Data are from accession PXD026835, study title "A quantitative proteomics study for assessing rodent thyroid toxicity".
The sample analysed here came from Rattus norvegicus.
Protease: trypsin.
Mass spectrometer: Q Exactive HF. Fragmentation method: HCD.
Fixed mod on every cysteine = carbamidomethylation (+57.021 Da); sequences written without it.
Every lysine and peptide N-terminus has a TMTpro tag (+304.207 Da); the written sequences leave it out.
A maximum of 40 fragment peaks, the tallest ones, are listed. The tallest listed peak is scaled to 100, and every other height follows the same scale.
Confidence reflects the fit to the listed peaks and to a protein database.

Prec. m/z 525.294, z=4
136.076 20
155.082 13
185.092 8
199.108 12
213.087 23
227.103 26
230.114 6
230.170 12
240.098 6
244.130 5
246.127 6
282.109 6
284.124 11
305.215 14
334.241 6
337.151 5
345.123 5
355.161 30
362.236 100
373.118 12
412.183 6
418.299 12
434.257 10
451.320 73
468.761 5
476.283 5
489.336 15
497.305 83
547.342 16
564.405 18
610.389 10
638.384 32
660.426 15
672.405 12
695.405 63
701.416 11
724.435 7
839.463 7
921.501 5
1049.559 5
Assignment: GYLGPEQLPDCLK (0.99)
Elemental formula: C82[13C]14H154N18[15N]4O27S
Backbone bonds with an ion: 10 of 12
Precursor neutral mass: 2097.147 Da
Peak annotations:
- Imm-Y, 136.08
- int(GP), 155.08
- int(PD-CO), 185.09
- int(PE-CO), 199.11
- int(PD), 213.09
- int(PE), 227.10
- int(GPE), 284.12
- whole tag, 305.22
- a1, 334.24
- int(PEQ-H2O), 337.15
- int(PEQ), 355.16
- b1, 362.24
- int(PDC), 373.12
- int(GPEQ), 412.18
- y1, 451.32
- y5++, 468.76
- a2, 497.31
- y2, 564.41
- a3, 610.39
- b3, 638.38
- b4, 695.41
- y3, 724.44
- y4, 839.46
- b6, 921.50
- b7, 1049.56